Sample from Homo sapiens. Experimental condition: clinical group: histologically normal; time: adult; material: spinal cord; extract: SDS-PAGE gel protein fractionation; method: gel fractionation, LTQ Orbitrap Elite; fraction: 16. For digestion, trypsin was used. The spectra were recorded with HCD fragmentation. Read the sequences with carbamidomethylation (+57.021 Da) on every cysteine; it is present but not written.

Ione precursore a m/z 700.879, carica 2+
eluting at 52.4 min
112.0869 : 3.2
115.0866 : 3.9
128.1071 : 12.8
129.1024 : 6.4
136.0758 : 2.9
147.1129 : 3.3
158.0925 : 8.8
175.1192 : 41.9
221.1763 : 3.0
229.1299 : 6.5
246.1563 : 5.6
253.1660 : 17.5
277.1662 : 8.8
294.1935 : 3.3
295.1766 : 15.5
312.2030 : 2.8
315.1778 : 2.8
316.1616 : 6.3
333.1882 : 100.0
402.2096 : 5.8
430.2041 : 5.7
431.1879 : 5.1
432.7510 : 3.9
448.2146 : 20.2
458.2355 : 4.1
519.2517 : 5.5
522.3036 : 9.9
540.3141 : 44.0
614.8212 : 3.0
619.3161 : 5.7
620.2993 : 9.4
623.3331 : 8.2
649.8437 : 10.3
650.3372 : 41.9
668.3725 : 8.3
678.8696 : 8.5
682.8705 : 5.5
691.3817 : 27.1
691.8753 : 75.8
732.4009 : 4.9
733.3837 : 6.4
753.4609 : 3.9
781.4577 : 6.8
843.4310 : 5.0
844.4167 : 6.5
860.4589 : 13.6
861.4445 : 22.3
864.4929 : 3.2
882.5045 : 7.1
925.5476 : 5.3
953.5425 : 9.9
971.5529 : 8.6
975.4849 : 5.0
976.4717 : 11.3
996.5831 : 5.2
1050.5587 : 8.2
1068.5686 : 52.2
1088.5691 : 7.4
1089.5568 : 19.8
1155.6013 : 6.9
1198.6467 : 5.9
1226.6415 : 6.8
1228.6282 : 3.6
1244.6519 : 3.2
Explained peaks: 175.12 (y1), 246.16 (y2), 333.19 (y3), 619.32 (y6), 732.40 (y7), 860.46 (y8), 975.48 (y9), 1088.57 (y10), 1155.60 (b10), 1226.64 (b11), 158.09 (y1-NH3), 229.13 (y2-NH3), 315.18 (y3-H2O), 316.16 (y3-NH3), 430.20 (y4-NH3), 843.43 (y8-NH3), 129.10 (a1), 1198.65 (a11), 691.88 (prec-H2O^2+), 112.09 (imm R-NH3)
Candidate: [Carbamyl]-LRLDQLTANSAR
ID confidence: very likely
Elemental formula: C57H101N21O20 | Bond coverage: 8 of 11 | Source protein: Glial fibrillary acidic protein (GFAP, P14136) | Neutral mass: 1399.743 Da